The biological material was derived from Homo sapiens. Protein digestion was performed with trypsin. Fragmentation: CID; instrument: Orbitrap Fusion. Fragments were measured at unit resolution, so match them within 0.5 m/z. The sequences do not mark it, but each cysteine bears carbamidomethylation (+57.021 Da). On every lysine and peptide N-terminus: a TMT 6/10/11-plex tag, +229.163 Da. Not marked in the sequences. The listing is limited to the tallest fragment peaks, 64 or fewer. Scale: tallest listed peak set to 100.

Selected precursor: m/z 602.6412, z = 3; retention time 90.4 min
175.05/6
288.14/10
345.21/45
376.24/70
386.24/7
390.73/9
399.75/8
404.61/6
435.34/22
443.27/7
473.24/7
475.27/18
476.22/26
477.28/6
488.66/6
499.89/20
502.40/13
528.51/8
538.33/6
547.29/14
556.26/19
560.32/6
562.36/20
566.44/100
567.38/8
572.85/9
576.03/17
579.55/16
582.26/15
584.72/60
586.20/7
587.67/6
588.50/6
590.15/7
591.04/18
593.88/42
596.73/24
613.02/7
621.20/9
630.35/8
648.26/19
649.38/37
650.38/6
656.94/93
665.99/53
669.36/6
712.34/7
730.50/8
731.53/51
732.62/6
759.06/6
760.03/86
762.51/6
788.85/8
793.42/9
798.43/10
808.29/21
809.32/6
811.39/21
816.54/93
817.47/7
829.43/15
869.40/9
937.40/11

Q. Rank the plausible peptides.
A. GVPVSEAECTAMGLR
Match probability: 99%
Next best: nothing close

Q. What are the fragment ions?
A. y1 (175.05) | y2 (288.14) | y3 (345.21) | b2 (386.24) | y7^2 (404.61) | b7^2 (435.34) | y4 (476.22) | y4+i (477.28) | b8^2 (499.89) | y5 (547.29) | b4 (582.26) | precursor-H2O^3 (596.73) | y11^2 (613.02) | y6 (648.26) | b11-H2O^2 (656.94) | b11^2 (665.99) | b5 (669.36) | b12^2 (731.53) | b13^2 (760.03) | b6 (798.43) | y7 (808.29) | y7+i (809.32) | b14^2 (816.54) | b7 (869.40) | y8 (937.40)

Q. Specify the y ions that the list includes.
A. y1, y2, y3, y4, y5, y6, y7, y8 and y11.

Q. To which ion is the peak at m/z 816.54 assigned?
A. The ion b14^2 accounts for m/z 816.54: the first 14 residues (GVPVSEAECTAMGL), charge 2+.

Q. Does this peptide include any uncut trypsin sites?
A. None present.